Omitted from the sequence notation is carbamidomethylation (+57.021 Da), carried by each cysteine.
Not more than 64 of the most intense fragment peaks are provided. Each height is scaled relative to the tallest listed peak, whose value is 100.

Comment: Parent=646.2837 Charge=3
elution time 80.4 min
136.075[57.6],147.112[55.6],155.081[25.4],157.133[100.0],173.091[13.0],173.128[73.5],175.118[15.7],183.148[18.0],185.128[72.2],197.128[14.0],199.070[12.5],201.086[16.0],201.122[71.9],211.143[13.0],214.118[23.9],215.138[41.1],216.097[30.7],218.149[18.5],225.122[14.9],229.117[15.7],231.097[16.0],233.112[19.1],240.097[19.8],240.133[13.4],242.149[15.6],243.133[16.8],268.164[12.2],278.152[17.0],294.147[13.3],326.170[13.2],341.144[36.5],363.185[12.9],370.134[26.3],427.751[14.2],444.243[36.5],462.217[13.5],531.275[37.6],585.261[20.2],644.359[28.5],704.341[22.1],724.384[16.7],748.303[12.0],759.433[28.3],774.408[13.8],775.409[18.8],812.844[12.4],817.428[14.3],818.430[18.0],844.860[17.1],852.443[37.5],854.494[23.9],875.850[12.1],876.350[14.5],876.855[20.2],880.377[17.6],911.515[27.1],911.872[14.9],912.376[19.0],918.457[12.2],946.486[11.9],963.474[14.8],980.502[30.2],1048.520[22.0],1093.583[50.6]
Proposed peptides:
1. LAEQAERYEDM(ox)AGYM(ox)K | 0.90
Theoretical neutral mass: 1935.8343 Da | Matched intensity: 25% | Bonds covered: 6 of 15 | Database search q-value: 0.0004 | Protein match: 14-3-3 domain-containing protein (ywhaq, A0A671YPV9) | Location: 13-28 | Precursor neutral mass: 1935.829 Da | Residues the ladder does not order: E3-Q4, A5-M11, A12-Y14
Fragment annotation:
| m/z | ion |
|---|---|
| 136.075 | imm Y |
| 147.112 | y1 |
| 157.133 | a2 |
| 185.128 | b2 |
| 294.147 | y2 |
| 585.261 | y5 |
| 748.303 | y12(2+) |
| 844.860 | y14-CH4SO(2+) |
| 876.855 | y14(2+) |
| 880.377 | y15-CH4SO(2+) |
| 912.376 | y15(2+) |

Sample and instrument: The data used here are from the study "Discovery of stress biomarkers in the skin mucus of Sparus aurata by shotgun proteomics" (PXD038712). The sample comes from Sparus aurata. The sample: material: skin mucus; treatment: hypoxia. Proteolysis: trypsin. MS/MS acquired on Q Exactive.